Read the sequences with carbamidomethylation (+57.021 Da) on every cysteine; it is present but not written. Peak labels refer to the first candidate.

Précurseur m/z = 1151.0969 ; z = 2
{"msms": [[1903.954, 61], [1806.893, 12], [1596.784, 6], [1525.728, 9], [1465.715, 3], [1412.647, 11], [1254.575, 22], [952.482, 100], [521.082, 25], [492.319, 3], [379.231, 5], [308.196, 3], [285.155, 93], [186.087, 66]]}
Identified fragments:
m/z 186.09: b2
m/z 285.16: b3
m/z 308.20: internal-LPP
m/z 379.23: internal-PPIA
m/z 492.32: internal-PPIAL
m/z 952.48: y17 2+
m/z 1254.58: y10
m/z 1412.65: y12
m/z 1525.73: y13
m/z 1806.89: y16
m/z 1903.95: y17
Proposed peptide: GQVLPPIALGTPHVFYDYDAK [90%]
PTMs: none | Chemical formula: C109H161N25O30 | Calculated monoisotopic mass: 2300.1841 Da | Precursor mass error: -2.1 ppm | Matched intensity: 92% | Backbone bonds with an ion: 7 of 20 | From protein: D-alanine--D-alanine ligase B (ddlB, Q88N74) | Residues: 203-223 | Precursor neutral mass: 2300.179 Da | Order taken from the database: G1-Q2, P6-A8, G10-T11, P12-K21

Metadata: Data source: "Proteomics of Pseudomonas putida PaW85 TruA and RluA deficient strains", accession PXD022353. Taxonomy: Pseudomonas putida KT2440. The sample: strain: PaW85 (KT2440 isogenic); material: whole cells; genotype: wild type; medium: M9 glucose + casamino acids; time: mid-log phase. Digestion was done with trypsin. The instrument in this experiment was LTQ Orbitrap XL.